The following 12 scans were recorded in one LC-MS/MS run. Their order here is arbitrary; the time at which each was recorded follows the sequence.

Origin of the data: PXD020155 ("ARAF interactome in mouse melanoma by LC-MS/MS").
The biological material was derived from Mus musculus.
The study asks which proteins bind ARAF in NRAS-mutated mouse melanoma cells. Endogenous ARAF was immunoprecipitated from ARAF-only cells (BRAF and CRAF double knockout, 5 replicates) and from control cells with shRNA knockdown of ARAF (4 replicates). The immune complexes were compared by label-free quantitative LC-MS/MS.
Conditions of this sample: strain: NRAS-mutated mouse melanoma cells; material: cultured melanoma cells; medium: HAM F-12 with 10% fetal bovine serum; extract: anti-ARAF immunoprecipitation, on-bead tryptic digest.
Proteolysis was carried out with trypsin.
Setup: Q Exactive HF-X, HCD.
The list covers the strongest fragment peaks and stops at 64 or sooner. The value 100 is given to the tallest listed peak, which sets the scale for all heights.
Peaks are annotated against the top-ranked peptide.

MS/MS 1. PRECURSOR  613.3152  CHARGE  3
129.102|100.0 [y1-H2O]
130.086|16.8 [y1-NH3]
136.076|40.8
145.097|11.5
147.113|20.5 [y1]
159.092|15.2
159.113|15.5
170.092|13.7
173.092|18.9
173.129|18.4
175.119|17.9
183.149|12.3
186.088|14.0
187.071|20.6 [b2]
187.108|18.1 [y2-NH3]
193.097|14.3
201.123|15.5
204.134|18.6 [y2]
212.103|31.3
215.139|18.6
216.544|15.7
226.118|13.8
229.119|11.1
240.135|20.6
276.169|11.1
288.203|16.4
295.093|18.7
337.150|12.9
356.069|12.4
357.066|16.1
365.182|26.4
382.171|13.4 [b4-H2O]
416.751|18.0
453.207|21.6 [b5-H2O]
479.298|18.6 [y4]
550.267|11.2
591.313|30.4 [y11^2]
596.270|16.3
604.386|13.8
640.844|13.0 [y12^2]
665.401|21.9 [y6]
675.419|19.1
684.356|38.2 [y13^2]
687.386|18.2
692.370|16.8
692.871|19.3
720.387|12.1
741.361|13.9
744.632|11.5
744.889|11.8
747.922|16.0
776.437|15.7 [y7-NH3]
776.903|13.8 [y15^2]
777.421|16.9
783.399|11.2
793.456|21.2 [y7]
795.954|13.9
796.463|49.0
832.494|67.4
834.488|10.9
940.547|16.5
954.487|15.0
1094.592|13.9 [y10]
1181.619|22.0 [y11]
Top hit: EGVNASVSSDVQSVFKGK, probability 0.99
RT: 56.0 min

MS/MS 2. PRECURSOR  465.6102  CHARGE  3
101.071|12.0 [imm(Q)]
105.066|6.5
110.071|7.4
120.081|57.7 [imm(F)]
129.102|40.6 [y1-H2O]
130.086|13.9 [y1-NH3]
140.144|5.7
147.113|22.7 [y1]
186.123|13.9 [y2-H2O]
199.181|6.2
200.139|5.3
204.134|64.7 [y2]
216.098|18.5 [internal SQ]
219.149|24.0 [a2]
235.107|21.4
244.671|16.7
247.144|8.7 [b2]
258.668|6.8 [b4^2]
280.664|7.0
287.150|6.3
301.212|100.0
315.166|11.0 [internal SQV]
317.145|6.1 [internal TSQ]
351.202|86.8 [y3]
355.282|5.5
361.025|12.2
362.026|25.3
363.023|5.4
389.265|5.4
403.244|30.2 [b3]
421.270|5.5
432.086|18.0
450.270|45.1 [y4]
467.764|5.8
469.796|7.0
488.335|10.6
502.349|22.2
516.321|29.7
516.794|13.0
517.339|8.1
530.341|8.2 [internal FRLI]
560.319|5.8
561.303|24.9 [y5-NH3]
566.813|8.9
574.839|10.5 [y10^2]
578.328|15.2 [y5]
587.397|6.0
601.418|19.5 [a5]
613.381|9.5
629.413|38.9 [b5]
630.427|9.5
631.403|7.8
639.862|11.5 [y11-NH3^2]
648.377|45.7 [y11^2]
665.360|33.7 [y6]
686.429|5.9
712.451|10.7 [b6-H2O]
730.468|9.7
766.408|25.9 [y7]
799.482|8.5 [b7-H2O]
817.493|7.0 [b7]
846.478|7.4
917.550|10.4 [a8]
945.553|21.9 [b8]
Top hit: VFRLITSQVFGK, probability 0.99
RT: 62.3 min

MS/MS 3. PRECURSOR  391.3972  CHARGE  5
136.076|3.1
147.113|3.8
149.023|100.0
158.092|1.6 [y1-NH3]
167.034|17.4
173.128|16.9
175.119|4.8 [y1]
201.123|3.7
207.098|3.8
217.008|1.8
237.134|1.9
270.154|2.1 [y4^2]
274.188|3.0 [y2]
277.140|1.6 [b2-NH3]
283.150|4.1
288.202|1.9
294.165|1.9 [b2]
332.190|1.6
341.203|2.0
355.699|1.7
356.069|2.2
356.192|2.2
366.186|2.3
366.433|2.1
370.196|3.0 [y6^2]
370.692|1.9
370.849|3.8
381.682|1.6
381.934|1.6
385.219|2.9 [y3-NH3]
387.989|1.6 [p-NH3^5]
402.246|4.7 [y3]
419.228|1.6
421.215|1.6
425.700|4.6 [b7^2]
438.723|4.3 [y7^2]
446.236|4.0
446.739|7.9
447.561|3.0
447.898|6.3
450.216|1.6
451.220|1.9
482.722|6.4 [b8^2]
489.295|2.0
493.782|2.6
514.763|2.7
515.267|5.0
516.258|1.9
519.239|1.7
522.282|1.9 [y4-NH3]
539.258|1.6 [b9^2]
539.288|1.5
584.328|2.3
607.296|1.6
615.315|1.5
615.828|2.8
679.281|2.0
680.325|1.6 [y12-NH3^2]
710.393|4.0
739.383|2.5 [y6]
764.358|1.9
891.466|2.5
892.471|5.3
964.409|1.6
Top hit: HRWPTGDNIHAEHQVR, probability 0.99
RT: 24.3 min

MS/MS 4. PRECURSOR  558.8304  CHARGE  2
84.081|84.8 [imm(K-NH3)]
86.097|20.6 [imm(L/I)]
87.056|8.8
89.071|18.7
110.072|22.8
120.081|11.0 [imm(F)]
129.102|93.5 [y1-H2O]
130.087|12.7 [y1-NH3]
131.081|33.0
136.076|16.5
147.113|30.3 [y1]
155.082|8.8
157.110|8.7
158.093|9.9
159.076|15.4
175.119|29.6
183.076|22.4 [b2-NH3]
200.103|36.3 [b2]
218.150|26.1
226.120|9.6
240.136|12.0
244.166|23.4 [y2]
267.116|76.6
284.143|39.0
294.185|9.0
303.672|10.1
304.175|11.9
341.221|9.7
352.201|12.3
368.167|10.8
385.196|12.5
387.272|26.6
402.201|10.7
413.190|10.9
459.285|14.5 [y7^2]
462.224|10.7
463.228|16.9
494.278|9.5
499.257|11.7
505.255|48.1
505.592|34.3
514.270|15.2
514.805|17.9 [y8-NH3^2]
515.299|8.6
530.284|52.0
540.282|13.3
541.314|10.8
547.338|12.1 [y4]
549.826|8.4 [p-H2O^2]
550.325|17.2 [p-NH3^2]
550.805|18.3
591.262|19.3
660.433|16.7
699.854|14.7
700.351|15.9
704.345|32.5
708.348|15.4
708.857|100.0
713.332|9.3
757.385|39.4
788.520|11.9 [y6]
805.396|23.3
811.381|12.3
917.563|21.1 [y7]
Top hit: AQEKLRFPK, probability 0.99
RT: 25.1 min

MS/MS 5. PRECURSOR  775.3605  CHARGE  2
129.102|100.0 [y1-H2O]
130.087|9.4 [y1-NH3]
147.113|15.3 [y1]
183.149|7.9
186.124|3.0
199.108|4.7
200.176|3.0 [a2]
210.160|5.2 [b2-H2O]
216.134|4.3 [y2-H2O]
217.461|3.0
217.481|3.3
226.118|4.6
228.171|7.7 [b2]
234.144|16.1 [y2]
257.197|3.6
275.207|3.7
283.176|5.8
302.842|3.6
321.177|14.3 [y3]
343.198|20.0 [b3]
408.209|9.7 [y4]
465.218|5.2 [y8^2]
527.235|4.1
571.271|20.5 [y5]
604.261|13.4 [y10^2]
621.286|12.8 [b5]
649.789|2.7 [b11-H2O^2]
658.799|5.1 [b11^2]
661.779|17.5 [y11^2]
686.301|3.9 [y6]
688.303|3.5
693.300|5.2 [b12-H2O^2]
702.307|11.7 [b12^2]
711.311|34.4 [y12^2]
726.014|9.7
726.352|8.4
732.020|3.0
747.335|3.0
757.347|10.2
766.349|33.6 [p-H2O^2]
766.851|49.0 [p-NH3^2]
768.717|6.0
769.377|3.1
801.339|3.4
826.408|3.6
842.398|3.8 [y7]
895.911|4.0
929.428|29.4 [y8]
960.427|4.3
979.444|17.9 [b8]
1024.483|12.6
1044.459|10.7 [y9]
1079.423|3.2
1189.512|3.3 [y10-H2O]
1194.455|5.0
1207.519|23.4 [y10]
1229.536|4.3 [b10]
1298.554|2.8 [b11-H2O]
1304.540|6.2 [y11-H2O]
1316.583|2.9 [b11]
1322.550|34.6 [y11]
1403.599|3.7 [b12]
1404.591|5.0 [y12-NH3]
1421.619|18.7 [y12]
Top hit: KVDYDSRDYSSSK, probability 0.99
RT: 21.5 min

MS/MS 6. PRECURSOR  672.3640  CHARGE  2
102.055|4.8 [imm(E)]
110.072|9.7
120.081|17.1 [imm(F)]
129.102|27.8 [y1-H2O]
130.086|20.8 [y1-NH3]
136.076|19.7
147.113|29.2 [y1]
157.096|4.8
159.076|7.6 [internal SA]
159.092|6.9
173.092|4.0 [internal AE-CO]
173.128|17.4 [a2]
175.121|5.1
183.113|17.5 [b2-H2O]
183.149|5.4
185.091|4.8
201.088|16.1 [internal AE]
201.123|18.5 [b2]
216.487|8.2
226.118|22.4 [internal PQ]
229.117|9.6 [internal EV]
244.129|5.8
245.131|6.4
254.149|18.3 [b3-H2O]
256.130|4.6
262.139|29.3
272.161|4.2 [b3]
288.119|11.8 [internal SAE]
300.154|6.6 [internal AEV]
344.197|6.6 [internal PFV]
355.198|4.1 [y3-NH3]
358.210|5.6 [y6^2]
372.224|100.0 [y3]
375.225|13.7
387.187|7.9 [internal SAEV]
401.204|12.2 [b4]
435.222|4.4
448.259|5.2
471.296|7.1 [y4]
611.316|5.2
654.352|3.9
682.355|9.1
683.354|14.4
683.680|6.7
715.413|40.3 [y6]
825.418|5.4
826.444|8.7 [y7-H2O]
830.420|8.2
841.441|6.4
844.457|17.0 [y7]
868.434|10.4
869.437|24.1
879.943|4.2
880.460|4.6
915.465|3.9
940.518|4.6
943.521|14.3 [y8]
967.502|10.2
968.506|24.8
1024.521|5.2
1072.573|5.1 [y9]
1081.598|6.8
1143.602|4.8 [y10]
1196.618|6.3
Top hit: LSAEVEPFVPQK, probability 0.99
RT: 58.3 min

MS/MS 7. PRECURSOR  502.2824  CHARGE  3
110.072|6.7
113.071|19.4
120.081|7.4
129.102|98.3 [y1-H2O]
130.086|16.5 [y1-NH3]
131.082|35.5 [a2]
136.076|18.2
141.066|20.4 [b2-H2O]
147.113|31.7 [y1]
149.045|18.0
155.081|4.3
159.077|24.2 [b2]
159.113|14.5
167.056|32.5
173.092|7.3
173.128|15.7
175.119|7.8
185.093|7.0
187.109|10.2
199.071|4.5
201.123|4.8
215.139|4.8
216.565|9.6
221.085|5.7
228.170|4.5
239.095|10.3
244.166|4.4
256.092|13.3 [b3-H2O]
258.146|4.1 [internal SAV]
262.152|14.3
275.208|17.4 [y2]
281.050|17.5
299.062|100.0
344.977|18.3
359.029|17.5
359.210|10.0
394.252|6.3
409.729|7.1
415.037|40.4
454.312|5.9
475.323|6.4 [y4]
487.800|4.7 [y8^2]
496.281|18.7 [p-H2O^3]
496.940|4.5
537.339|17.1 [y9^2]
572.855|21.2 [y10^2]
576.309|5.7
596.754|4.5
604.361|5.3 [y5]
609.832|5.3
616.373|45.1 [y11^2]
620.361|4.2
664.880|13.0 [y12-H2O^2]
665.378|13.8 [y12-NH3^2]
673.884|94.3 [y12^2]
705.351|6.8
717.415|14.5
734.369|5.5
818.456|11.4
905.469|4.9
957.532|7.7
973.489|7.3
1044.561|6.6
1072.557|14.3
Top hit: GTDSAVRTLETVKK, probability 0.99
RT: 31.1 min

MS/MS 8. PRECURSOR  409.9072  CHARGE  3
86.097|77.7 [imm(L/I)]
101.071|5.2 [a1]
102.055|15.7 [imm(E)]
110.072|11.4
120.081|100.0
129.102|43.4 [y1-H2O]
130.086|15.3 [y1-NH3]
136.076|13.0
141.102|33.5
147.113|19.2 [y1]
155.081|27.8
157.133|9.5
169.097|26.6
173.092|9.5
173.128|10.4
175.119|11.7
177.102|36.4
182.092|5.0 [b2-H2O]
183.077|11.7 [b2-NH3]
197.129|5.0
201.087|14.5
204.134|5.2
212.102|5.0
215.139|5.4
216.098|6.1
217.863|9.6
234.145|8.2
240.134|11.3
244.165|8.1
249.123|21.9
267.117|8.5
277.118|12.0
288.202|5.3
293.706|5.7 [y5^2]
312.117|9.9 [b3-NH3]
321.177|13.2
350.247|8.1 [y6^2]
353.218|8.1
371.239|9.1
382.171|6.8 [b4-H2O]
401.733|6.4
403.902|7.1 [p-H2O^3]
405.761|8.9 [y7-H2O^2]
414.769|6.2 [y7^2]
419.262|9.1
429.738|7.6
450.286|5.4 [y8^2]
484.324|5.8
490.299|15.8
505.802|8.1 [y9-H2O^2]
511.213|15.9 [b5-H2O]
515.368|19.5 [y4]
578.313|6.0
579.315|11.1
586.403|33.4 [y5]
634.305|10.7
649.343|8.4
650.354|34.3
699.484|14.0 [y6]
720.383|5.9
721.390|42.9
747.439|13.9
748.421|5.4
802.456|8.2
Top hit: QAEAELALRVK, probability 0.99
RT: 39.1 min

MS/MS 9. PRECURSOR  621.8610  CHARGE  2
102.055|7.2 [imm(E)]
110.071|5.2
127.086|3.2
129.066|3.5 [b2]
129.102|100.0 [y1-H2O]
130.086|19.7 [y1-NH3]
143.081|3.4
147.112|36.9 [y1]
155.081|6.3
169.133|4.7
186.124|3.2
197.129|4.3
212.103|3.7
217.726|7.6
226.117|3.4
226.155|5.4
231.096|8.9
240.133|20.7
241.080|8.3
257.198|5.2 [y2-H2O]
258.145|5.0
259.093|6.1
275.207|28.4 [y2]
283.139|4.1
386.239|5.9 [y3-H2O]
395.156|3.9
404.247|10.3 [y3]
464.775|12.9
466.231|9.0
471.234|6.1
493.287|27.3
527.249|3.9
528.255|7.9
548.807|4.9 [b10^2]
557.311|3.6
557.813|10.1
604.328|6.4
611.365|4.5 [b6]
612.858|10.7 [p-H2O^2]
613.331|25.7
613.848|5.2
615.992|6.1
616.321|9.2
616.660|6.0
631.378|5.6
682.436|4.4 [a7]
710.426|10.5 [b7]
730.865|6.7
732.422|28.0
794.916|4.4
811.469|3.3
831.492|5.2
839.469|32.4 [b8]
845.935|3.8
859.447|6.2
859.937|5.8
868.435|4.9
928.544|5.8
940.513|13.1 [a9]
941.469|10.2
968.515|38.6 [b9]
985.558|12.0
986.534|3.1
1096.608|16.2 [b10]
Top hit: GAVRLNVEEKK, probability 0.99
RT: 22.4 min

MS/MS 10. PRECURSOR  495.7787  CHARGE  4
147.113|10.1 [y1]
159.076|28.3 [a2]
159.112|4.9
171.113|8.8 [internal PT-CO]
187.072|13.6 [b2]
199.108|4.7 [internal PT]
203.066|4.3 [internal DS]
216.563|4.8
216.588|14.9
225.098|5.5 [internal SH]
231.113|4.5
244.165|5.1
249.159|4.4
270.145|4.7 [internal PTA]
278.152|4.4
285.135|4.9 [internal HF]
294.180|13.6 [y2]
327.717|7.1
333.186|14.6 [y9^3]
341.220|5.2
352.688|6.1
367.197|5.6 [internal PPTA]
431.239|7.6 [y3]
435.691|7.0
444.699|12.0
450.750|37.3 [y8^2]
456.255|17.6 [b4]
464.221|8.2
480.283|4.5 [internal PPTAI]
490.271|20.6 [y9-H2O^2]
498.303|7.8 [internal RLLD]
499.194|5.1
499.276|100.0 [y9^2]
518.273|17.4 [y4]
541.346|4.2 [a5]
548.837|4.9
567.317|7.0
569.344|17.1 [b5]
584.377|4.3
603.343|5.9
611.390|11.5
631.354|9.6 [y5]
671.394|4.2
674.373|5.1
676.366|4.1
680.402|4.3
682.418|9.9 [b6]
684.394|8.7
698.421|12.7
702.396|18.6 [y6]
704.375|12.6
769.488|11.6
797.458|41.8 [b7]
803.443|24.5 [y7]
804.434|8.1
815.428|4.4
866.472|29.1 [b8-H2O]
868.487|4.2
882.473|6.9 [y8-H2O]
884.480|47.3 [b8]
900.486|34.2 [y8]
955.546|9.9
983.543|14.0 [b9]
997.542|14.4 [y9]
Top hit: DAIRLLDSVPPTAISHFK, probability 0.99
RT: 71.1 min

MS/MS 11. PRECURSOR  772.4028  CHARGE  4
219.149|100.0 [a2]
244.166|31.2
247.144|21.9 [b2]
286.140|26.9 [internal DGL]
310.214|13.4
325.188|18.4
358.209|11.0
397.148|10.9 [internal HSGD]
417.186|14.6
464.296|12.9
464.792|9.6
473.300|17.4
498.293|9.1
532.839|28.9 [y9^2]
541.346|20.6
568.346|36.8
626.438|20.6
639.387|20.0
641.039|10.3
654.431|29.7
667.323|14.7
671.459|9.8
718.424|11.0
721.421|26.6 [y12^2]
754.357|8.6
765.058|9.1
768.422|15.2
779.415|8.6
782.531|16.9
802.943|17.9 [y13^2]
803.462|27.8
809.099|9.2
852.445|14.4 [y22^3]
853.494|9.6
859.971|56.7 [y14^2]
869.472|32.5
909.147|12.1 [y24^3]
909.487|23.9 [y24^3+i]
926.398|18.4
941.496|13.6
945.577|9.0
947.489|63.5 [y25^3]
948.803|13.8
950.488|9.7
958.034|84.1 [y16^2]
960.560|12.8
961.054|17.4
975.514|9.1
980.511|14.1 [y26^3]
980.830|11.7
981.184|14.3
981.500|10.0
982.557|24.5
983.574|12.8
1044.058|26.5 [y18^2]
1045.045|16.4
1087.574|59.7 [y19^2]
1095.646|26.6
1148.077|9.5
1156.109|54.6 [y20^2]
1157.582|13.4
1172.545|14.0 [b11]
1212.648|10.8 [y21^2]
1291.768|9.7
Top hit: FVDGLMIHSGDPVNYYVDTAVRHVLLR, probability 0.99
RT: 86.3 min

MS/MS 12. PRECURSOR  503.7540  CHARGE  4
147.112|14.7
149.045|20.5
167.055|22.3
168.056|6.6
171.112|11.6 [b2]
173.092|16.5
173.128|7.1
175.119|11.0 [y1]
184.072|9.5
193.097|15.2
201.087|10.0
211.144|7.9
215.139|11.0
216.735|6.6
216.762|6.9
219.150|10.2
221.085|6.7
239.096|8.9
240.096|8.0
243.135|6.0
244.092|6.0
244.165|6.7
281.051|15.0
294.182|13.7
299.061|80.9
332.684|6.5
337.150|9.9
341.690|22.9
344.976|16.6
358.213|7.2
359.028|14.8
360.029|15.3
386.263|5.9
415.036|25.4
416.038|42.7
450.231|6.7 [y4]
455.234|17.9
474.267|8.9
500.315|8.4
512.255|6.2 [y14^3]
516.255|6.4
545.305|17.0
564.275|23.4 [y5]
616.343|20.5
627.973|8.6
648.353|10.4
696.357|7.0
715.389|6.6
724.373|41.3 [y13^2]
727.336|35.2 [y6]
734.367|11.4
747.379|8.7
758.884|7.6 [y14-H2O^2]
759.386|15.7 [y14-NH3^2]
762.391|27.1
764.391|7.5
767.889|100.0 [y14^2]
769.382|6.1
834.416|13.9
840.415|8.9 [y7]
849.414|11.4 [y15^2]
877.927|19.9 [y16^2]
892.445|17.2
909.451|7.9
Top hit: IGSGYSGTVRGHIYNSTSR, probability 0.99
Looks chimeric with: SSSMAAGLER, charge 2, m/z 504.74; its peaks: 474.267 = y4, 545.305 = y5, 616.343 = y6, 747.379 = y7, 834.416 = y8
RT: 30.7 min